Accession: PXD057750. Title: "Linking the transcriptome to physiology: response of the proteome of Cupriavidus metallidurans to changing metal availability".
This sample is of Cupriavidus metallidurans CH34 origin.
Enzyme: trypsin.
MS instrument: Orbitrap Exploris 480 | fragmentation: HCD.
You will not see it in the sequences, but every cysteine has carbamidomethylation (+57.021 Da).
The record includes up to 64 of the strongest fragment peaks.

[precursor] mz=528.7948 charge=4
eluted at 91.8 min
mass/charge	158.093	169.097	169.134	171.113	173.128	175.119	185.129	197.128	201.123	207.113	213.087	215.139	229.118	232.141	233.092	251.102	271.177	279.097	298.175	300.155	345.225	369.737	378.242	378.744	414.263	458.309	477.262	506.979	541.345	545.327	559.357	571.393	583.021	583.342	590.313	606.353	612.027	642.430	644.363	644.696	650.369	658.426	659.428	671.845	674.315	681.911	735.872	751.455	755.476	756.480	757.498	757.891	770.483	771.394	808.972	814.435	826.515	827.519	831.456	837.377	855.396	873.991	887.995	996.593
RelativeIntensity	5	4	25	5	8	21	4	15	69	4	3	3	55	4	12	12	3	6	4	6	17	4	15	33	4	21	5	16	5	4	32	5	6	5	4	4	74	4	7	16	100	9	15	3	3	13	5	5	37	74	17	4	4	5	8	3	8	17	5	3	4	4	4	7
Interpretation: YDSLDRPLRPEQAILGLR (almost certain, 99%)
Modified residues: none; Elemental formula: C93H154N28O28; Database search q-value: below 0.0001; Organism: Cupriavidus metallidurans; Neutral mass: 2111.150 Da
Peak identities: y1 (175.119); y3 (345.225); y4 (458.309); y5 (571.393); y6 (642.430); y7 (770.483); y9 (996.593); y12^2+ (681.911); y13^3+ (506.979); y14^3+ (545.327); y15^3+ (583.021); y16^3+ (612.027); y17^3+ (650.369); b2 (279.097); b11^2+ (671.845); b12^2+ (735.872); b13^2+ (771.394); y1-17 (158.093); y2-17 (271.177); y13-17^2+ (751.455); y14-17^2+ (808.972); a2 (251.102)
Probably mixed in: DLAPVTLIGR, 2+, precursor 527.82. Ions: b2 (229.118); y2 (232.141); b3 (300.155); y5 (559.357); y6 (658.426); y7 (755.476); y8 (826.515)